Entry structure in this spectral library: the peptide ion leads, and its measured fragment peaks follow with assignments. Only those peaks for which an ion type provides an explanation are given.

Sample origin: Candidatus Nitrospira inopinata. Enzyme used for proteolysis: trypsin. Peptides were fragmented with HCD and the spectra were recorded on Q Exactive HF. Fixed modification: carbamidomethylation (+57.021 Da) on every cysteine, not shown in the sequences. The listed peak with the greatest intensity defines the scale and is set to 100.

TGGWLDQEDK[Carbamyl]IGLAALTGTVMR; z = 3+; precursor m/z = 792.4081
171.113	17	int. IG
175.119	43	y1
216.099	9	b3
242.150	13	int. GLA
374.184	14	a4
402.178	20	b4
506.277	14	y4
515.264	17	b5
563.298	81	y5
630.292	9	b6
664.346	100	y6
672.319	15	b12++
777.431	64	y7
848.468	93	y8
919.505	77	y9
1002.420	12	b9
1089.610	49	y11
1156.495	16	b10-NH3
1173.518	12	b10
1202.694	8	y12
1326.602	14	b12-NH3
1343.625	14	b12
Match probability: 0.90

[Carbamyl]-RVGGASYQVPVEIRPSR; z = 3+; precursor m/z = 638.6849
136.076	30	Imm-Y
175.119	28	y1
200.115	8	b1
292.130	6	int. YQ
314.699	42	y5++
358.678	10	b7-H2O++
359.203	12	y3
468.768	11	y8-NH3++
477.281	49	y8++
484.264	5	b5
526.815	8	y9++
553.285	10	b6-H2O
571.296	26	b6
632.677	9	prec-H2O+++
633.008	100	prec-NH3+++
672.371	6	y11++
715.893	11	y12++
734.359	23	b7
740.405	9	y6-NH3
779.920	6	y14++
808.432	23	y15++
839.475	6	y7-NH3
845.392	7	b8-NH3
857.966	19	y16++
862.418	34	b8
933.491	14	a9
936.528	33	y8-NH3
953.554	35	y8
961.486	14	b9
1286.652	8	b12
Match probability: 0.85